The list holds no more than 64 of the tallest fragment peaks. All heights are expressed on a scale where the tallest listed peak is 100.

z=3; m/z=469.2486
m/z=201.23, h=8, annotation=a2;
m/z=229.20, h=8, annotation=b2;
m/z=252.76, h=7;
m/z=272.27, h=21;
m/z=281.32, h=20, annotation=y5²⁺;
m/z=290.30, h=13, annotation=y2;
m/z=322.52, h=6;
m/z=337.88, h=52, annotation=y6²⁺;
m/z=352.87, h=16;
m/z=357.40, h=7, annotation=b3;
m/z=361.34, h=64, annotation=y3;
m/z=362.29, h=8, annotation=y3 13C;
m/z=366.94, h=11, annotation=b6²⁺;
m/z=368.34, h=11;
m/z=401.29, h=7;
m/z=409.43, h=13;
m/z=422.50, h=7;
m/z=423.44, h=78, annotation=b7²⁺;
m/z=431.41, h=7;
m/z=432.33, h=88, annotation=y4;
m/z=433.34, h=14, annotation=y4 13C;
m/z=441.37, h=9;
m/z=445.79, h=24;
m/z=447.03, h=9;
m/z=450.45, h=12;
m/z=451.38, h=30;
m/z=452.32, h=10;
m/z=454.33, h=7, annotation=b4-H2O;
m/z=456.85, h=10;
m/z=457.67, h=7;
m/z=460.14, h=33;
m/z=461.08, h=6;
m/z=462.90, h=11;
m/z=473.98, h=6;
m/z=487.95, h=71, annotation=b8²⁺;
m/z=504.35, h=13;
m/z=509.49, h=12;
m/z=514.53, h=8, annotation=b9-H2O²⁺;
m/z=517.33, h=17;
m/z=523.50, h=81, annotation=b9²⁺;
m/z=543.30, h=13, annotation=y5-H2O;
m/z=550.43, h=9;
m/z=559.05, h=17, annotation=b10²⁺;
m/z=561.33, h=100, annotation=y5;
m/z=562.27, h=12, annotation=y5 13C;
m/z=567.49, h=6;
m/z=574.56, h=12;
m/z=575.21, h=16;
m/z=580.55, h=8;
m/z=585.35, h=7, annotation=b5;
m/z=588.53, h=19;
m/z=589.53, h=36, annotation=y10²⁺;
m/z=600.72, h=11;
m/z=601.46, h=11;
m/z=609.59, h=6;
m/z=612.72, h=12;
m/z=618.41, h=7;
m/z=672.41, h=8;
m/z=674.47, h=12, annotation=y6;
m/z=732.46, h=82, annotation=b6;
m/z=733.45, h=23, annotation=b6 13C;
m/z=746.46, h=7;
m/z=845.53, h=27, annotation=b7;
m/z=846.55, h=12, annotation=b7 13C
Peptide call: DIKDLFIEAADR
Confidence: 99%
PTMs: none
Elemental formula: C62H100N16O21
Calculated monoisotopic mass: 1404.7249 Da
Mass error: -0.7 ppm
Order taken from the database: D1-I2, D4-L5, D11-R12

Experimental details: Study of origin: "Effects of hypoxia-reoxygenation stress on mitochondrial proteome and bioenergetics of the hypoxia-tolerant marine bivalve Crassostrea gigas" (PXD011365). Sampled organism(s): Magallana gigas. Enzyme used for proteolysis: trypsin. The fragment scans are low resolution (about ±0.5 m/z).